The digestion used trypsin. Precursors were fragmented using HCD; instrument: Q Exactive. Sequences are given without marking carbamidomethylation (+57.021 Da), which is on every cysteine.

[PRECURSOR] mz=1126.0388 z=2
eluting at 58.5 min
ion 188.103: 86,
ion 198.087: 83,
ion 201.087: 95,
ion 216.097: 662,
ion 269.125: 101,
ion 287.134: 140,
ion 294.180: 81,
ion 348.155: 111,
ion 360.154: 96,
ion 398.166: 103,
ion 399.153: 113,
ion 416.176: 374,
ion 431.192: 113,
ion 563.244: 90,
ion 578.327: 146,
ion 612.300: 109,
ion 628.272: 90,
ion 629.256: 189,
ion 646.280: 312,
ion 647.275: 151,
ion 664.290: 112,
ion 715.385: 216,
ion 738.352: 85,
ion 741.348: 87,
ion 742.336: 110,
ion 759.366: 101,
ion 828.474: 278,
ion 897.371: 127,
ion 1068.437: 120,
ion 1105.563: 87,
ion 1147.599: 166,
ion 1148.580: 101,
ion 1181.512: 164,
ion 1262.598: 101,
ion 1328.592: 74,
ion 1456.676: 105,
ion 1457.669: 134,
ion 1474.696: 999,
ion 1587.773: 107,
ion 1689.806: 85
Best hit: NTAEFTIPDDFGDLHGNIFK (confidence 99%)
Modified residues: none; Calculated mass: 2250.0593 Da; Error: +1.7 ppm; Cleavages seen: 10 of 19; Precursor neutral mass: 2250.063 Da; Stretches of unproven order: N1-T2, P8-D13, G16-I18, F19-K20
Ion assignments: 188.103 (a2) | 198.087 (b2-H2O) | 201.087 (internal AE) | 216.097 (b2) | 269.125 (b3-H2O) | 287.134 (b3) | 294.180 (y2) | 348.155 (internal AEF) | 398.166 (b4-H2O) | 399.153 (b4-NH3) | 416.176 (b4) | 563.244 (b5) | 578.327 (y5) | 646.280 (b6-H2O) | 664.290 (b6) | 715.385 (y6) | 759.366 (b7-H2O) | 828.474 (y7) | 1456.676 (y13-H2O) | 1457.669 (y13-NH3) | 1474.696 (y13) | 1587.773 (y14)